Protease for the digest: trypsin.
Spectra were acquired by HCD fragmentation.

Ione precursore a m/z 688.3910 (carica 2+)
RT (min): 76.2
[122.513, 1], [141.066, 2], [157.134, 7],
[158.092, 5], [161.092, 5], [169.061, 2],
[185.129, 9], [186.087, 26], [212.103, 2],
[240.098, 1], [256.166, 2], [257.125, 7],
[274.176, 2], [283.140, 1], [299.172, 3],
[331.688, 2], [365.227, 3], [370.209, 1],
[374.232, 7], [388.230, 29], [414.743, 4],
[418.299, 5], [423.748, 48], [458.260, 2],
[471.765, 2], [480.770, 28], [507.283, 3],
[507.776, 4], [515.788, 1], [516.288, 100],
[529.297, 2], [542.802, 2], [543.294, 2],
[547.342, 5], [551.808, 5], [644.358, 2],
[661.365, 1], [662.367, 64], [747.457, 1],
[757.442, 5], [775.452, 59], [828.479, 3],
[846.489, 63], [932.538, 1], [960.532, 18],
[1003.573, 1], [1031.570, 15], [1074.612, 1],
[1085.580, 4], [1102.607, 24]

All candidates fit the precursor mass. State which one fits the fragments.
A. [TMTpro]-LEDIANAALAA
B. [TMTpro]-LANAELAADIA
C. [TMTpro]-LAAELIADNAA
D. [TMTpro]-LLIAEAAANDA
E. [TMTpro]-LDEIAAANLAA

Candidate A.

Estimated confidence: 0.99
Fragment matches: b3 = 662.367, b5 = 846.489, b4 = 775.452, AN internal = 186.087, b8 = 1102.607, b6 = 960.532, b7 = 1031.570, IA internal = 185.129, IA-CO internal = 157.134, ANA internal = 257.125, b4-H2O = 757.442, b1 = 418.299, AN-CO internal = 158.092, b2 = 547.342, y2 = 161.092, b8-NH3 = 1085.580, b5-H2O = 828.479, IAN internal = 299.172, y3 = 274.176, b3-H2O = 644.358, y3-H2O = 256.166, a4 = 747.457, IANA internal = 370.209, a6 = 932.538, a7 = 1003.573, a8 = 1074.612